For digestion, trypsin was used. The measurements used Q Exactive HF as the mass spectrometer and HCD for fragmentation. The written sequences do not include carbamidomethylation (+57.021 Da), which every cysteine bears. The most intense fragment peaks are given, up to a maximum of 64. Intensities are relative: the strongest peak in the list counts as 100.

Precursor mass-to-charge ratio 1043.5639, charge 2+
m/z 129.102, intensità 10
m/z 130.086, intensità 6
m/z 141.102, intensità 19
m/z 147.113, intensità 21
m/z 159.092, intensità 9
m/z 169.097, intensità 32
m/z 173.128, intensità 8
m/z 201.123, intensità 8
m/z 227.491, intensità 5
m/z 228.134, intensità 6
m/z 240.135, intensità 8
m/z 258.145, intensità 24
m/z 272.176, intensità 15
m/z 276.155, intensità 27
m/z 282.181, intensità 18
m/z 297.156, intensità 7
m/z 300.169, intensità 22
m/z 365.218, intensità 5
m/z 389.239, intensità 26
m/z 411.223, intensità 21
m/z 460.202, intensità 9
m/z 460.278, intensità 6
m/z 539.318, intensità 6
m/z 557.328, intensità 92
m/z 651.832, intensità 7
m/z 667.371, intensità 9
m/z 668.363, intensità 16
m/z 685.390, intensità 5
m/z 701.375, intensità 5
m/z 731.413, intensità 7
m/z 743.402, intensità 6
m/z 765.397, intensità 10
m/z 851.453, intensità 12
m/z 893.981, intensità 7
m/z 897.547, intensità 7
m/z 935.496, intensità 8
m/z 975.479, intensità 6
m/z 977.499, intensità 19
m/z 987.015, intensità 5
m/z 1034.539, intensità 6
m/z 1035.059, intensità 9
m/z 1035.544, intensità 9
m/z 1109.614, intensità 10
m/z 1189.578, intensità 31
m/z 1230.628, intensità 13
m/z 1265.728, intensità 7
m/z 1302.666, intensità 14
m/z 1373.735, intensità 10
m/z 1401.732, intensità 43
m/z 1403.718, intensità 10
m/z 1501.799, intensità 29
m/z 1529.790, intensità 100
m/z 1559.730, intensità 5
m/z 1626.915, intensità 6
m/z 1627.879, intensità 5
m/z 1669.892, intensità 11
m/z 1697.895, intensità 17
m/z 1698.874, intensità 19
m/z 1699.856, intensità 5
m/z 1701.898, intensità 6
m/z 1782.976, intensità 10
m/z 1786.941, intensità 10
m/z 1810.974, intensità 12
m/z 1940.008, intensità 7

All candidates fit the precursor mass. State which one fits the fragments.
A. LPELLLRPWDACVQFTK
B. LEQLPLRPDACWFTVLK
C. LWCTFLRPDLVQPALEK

Answer C: LWCTFLRPDLVQPALEK. Series b and y, matched ions: 3 for A, 3 for B and 26 for C.

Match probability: 99%
Assignments: y1-H2O (129.102), y1-NH3 (130.086), int. PA-CO (141.102), y1 (147.113), immonium W (159.092), int. PA (169.097), int. VQ (228.134), y2-H2O (258.145), a2 (272.176), y2 (276.155), int. PAL (282.181), int. QPA (297.156), b2 (300.169), y3 (389.239), int. PALE (411.223), b3 (460.202), y4 (460.278), y5-H2O (539.318), y5 (557.328), b10++ (651.832), y6-H2O (667.371), y6-NH3 (668.363), y6 (685.390), b11++ (701.375), b12++ (765.397), y15++ (893.981), y8 (897.547), b7 (977.499), y16++ (987.015), prec-H2O++ (1034.539), prec-NH3++ (1035.059), y10 (1109.614), b9 (1189.578), y11 (1265.728), b10 (1302.666), a11 (1373.735), b11 (1401.732), a12 (1501.799), b12 (1529.790), y14 (1626.915), a14 (1669.892), b14 (1697.895), a15 (1782.976), y15 (1786.941), b15 (1810.974), b16 (1940.008)